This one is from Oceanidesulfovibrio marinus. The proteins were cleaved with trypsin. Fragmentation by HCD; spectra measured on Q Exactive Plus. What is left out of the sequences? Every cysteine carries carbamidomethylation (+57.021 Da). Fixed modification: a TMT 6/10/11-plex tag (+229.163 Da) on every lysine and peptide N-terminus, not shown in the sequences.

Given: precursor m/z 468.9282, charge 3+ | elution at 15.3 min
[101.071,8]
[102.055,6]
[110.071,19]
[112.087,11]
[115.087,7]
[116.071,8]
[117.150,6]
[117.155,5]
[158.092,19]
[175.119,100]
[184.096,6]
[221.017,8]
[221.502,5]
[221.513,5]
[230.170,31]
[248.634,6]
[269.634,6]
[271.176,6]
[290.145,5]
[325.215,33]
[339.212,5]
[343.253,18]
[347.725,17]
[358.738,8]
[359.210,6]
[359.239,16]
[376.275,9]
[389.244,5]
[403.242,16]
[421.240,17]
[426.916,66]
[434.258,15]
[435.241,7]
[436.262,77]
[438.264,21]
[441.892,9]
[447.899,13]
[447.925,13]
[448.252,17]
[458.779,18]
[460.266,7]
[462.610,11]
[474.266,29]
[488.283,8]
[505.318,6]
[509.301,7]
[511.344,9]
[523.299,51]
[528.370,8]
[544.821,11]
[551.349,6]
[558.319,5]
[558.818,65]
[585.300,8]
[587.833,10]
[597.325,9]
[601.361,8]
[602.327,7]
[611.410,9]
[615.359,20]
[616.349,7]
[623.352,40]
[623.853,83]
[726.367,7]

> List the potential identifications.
{"AHLQEHVWR": "99%"}

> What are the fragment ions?
y1	175.119
y3	460.266
y4	597.325
y5	726.367
b2	438.264
b3	551.349
y1-17	158.092
Imm-Q	101.071
Imm-E	102.055
Imm-H	110.071
Imm-R-17	112.087
cleaved tag	230.170

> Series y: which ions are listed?
y1, y3, y4 and y5.

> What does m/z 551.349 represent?
The ion b3 gives the peak at m/z 551.349; it corresponds to the first 3 residues (AHL), charge 1+.